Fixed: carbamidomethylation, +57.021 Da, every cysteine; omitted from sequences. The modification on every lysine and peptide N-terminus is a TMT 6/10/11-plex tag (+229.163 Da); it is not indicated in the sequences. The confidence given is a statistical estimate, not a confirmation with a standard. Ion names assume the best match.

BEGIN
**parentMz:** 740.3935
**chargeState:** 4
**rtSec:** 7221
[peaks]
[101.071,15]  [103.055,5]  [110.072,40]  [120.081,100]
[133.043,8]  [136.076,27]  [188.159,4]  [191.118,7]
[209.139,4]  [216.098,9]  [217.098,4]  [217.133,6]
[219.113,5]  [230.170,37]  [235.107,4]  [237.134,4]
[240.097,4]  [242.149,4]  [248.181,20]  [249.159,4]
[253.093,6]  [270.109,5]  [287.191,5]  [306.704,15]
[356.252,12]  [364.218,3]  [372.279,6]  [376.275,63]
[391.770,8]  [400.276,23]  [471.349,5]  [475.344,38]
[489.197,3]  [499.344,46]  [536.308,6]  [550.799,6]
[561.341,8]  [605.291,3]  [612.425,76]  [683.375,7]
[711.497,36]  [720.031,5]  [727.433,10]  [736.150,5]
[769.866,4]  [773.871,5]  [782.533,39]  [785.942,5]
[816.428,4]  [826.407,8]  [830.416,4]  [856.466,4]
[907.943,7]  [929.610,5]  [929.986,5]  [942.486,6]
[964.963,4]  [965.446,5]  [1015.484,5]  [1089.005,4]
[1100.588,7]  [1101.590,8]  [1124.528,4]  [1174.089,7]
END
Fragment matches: no ion series assigned
Matches: unassigned

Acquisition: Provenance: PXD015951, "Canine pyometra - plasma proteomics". The sample originates from Canis lupus familiaris. Recorded for this sample: material: blood plasma. The proteins underwent trypsin digestion. Instrument of acquisition: Q Exactive Plus.